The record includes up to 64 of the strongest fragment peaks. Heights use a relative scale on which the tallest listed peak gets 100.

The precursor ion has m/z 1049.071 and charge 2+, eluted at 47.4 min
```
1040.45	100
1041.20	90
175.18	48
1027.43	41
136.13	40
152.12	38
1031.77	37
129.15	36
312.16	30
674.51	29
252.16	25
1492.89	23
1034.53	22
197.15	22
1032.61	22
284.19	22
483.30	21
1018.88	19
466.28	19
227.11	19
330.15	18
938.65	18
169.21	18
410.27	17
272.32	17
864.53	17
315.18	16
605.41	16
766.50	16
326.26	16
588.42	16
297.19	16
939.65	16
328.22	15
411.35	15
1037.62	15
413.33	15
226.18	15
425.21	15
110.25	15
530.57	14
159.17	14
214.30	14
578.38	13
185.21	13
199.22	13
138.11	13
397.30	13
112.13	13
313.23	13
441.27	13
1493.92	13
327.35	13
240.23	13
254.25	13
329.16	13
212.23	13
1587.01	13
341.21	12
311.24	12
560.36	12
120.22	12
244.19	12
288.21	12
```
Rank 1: RSTIFPNMIGLTIAVHNGR
Match probability: 0.90
Modifications: none
Formula: C92H153N29O25S
Calculated mass: 2096.1313 Da
Explained intensity: 35%
Bonds covered: 6 of 18
Protein match: Small ribosomal subunit protein uS19 (rpsS, P0A7U5)
Residues: 37-55
Species: Escherichia coli
Precursor neutral mass: 2096.127 Da
Fragment ions: 175.18: y1, 483.30: y4, 766.50: y7, 1037.62: y10, 1492.89: y14, 244.19: b2, 605.41: b5, 214.30: y2-H2O, 466.28: y4-NH3, 226.18: b2-H2O, 227.11: b2-NH3, 441.27: b4-NH3, 588.42: b5-NH3, 129.15: a1, 674.51: a6, 328.22: b3-NH3 or y3-H2O, 1040.45: parent-H2O(2+), 110.25: imm. H, 120.22: imm. F, 1493.92: y14 isotope

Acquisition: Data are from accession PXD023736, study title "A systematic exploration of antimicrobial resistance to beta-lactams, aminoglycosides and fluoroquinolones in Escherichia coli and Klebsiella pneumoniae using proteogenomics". This sample is of Escherichia coli origin. Clinical Escherichia coli and Klebsiella pneumoniae isolates were profiled by whole genome sequencing, broth microdilution susceptibility testing and shotgun proteomics to see which antimicrobial resistance proteins can be detected by LC-MS/MS and explain resistance to beta-lactams, aminoglycosides and fluoroquinolones. Protein abundances, including porins, were compared between resistant and susceptible isolates. Overnight Mueller-Hinton II broth cultures pelleted; lysis in deoxycholate buffer with heat and sonication, reduction, alkylation, acetone precipitation, trypsin digestion; nano-LC C18 90-min gradient, Orbitrap Fusion Lumos DDA, HCD with ion trap MS/MS. Conditions of this sample: material: cell pellet; medium: Mueller-Hinton II broth; time: overnight culture. The protein sample was treated with trypsin for digestion. Fragmentation: HCD; instrument: Orbitrap Fusion Lumos. Fragment m/z values are accurate only to about 0.5.